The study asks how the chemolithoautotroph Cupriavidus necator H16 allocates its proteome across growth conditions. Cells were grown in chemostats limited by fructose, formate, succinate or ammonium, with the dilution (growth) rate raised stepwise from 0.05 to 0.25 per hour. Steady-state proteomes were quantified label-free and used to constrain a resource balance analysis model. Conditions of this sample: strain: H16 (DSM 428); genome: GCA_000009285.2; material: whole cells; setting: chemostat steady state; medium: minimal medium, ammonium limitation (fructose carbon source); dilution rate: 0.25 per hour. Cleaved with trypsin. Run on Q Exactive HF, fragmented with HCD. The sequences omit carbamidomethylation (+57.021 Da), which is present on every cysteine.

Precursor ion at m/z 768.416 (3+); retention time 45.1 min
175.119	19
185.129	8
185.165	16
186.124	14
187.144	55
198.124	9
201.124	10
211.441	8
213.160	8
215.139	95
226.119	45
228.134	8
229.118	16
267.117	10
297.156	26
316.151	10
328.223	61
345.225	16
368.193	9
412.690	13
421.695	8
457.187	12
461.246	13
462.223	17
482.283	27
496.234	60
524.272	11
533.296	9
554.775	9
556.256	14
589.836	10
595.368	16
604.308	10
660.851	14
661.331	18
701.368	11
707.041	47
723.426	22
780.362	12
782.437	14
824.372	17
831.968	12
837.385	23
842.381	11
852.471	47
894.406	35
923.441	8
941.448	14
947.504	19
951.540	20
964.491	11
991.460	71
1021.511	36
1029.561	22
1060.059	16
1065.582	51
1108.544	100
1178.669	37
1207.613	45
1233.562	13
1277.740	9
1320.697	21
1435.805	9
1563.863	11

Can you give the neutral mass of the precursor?
2302.226 Da, the result of (m/z minus 1.00728) times 3.

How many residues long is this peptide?
Residue count: 22.

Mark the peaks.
{"y1 +R": 175.12, "y3 +AV": 345.23, "y4 +H": 482.28, "y5 +L": 595.37, "y6 +Q": 723.43, "y7 +E": 852.47, "y8 +V": 951.54, "y9 +N": 1065.58, "y9++": 533.30, "y10 +L": 1178.67, "y10++": 589.84, "y11 +V": 1277.74, "y13 +GT": 1435.81, "y15 +GA": 1563.86, "y15++": 782.44, "y16++ +V": 831.97, "y18++ +AC": 947.50, "y20++ +PQ": 1060.06, "y20+++": 707.04, "b2 +AL": 185.13, "b12-NH3": 1108.54, "internal VGA": 228.13, "internal PQA": 297.16, "internal PQAC": 457.19, "internal PQACV": 556.26}

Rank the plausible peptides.
ALPQACVGAGTVLNVEQLHAVR
Reliability: near certain, 99%